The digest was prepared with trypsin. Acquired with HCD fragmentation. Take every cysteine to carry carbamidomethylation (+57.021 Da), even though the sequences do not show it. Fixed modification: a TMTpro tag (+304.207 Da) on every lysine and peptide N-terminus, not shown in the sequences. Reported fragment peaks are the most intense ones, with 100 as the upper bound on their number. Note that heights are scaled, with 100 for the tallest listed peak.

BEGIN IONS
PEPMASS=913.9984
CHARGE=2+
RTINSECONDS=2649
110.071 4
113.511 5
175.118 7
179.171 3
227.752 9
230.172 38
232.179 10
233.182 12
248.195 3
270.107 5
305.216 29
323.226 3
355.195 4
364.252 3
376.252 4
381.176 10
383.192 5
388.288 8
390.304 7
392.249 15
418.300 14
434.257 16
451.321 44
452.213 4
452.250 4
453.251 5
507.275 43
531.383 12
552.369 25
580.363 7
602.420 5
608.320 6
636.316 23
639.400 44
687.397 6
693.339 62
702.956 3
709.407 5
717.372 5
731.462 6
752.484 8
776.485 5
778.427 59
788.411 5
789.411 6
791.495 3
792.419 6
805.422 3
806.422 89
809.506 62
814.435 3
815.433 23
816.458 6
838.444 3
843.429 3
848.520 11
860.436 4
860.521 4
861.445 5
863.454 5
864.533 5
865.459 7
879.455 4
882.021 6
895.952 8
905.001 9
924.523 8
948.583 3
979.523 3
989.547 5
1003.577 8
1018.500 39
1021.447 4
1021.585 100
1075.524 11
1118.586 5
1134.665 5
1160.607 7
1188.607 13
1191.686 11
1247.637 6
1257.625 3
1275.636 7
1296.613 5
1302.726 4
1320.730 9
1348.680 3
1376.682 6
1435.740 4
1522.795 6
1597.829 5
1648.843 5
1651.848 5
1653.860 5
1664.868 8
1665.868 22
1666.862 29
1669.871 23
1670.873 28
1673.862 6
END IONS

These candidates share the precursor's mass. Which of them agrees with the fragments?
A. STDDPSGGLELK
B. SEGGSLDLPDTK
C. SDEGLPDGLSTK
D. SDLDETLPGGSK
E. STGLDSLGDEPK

Candidate C. Count of matched b and y ions: 5 for A, 7 for B, 20 for C, 6 for D and 6 for E.

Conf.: fairly high, 90%
Peak assignments:
1021.585 y7
806.422 b5
693.339 b4
809.506 y5
778.427 a5
639.400 y3
451.321 y1
507.275 b2
1018.500 b7
305.216 whole tag
552.369 y2
636.316 b3
392.249 b1
1188.607 b9
1191.686 y9
1075.524 b8
1320.730 y10
905.001 prec-H2O²⁺
1003.577 y7-H2O
924.523 y6
752.484 y4
1275.636 b10
1160.607 a9
1247.637 a10
1376.682 b11
608.320 a3
788.411 b5-H2O
1134.665 y8
383.192 int. GLPD
270.107 int. PDG
1302.726 y10-H2O
791.495 y5-H2O
364.252 a1
1257.625 b10-H2O